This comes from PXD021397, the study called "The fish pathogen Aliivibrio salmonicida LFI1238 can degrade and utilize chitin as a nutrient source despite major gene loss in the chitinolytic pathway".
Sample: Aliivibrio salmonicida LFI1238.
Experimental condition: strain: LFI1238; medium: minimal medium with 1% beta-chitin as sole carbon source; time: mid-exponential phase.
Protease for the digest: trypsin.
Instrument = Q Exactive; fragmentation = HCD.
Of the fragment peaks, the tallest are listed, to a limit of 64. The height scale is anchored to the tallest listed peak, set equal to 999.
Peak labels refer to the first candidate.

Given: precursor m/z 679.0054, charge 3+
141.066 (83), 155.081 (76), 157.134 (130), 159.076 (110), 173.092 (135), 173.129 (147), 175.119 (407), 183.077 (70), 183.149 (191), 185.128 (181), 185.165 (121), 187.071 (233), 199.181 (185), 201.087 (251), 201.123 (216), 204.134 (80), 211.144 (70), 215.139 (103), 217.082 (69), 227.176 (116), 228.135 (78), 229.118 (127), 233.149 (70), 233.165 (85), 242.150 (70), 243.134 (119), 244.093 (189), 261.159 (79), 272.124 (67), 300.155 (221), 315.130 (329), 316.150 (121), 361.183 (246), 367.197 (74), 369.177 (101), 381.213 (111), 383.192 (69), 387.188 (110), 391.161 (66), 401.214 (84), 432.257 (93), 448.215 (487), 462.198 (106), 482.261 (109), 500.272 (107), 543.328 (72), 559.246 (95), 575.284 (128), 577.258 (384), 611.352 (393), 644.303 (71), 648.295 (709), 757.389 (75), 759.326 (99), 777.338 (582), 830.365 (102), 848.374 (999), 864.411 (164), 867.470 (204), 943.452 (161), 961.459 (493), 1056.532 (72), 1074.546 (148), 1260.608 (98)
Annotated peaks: {"175.119": "y1 +R", "361.183": "y3 +GE", "448.215": "y4 +S", "577.258": "y5 +E", "648.295": "y6 +A", "777.338": "y7 +E", "848.374": "y8 +A", "1260.608": "y12", "187.071": "b2 +AD", "315.130": "b3 +Q", "462.198": "b4 +F", "575.284": "b5 +L", "961.459": "b9", "1074.546": "b10 +L", "559.246": "y5-H2O", "759.326": "y7-H2O", "830.365": "y8-H2O", "644.303": "b6-H2O", "757.389": "b7-H2O", "943.452": "b9-H2O", "1056.532": "b10-H2O", "159.076": "a2", "157.134": "internal-AL-CO", "173.092": "internal-AE-CO", "173.129": "internal-LS-CO", "183.077": "internal-AE-H2O", "185.128": "internal-AL", "199.181": "internal-LI-CO", "201.087": "internal-AE", "201.123": "internal-LS", "217.082": "internal-ES", "227.176": "internal-LI", "229.118": "internal-ID", "233.165": "internal-FL-CO", "244.093": "internal-DQ", "261.159": "internal-FL", "272.124": "internal-AEA", "300.155": "internal-IDA", "316.150": "internal-SID", "387.188": "internal-SIDA", "391.161": "internal-DQF"}
Best candidate: ADQFLSIDALIAEAESGER (99%)
Mods: none; Chemical formula: C87H139N23O33; Calculated monoisotopic mass: 2033.9906 Da; Error: +1.9 ppm; Intensity explained: 77%; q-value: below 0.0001; Protein match: Membrane protein (VSAL_I1074, B6EIW5); Organism: Aliivibrio salmonicida; Neutral mass: 2033.994 Da; Stretches of unproven order: A1-D2, S6-I7, D8-A9, G17-E18